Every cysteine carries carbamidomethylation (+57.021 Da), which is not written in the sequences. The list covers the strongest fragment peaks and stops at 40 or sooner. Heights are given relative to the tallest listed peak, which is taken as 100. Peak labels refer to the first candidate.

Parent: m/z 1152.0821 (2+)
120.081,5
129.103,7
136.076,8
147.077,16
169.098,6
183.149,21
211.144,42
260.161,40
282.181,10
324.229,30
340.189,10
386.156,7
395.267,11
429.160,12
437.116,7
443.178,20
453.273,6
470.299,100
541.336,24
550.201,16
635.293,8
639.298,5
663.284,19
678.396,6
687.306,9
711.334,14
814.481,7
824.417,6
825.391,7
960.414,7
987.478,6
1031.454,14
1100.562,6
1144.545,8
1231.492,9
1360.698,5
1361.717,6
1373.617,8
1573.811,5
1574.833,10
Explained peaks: 429.160 [b4], 129.103 [y1-H2O], 470.299 [y4-H2O]
Putative peptide: (ac)-AEEGITAGGVM(ox)DVNTALQEVLK [low]
Observed mass: 2302.150 Da

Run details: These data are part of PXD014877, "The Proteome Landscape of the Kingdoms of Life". A survey of the proteomes of about 100 taxonomically diverse organisms from all kingdoms of life (bacteria, archaea, protists, fungi, plants, animals), measured with one standardized workflow using a microstructured chromatography column. Eukaryotic digests were split into 8 high-pH reversed-phase fractions, while prokaryotes were measured as single runs. The data are used to compare proteome composition across species and to train peptide property prediction. Sample conditions: organism: Gallus gallus; fraction: high-pH fraction 7. Cleaved with trypsin. Note that the data were acquired on Q Exactive with HCD fragmentation.